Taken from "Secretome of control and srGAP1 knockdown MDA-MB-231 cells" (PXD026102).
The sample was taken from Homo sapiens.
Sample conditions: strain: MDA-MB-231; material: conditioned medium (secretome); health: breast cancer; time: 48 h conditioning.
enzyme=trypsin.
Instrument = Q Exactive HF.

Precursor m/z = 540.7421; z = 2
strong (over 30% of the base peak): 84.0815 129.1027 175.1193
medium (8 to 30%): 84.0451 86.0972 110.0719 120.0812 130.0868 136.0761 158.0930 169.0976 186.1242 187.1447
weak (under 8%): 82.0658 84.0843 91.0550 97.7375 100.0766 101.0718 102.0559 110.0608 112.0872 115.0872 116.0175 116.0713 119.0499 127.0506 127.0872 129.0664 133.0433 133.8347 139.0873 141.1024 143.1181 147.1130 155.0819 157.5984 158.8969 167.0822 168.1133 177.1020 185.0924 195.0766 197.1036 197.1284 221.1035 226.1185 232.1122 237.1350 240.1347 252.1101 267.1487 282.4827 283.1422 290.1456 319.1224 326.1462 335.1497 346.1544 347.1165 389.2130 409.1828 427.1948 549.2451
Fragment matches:
* 175.1193 = y1
* 290.1456 = y2
* 389.2130 = y3
* 549.2451 = y4
* 186.1242 = b2
* 346.1544 = b3
* 158.0930 = y1-NH3
* 168.1133 = b2-H2O
* 169.0976 = b2-NH3
* 84.0815 = Imm-K-NH3
* 112.0872 = Imm-R-NH3
* 133.0433 = Imm-C(cam)
Possible identities:
#1 GKC(cam)WC(cam)VDR | 99%
Theoretical neutral mass: 1079.4641 Da
Matched intensity: 28%
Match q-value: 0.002
From protein: Insulin-like growth factor-binding protein 4 (IGFBP4, P22692)
Residues: 224-231
Species: Homo sapiens
Neutral mass: 1079.470 Da
Order not shown by the fragments: G1-K2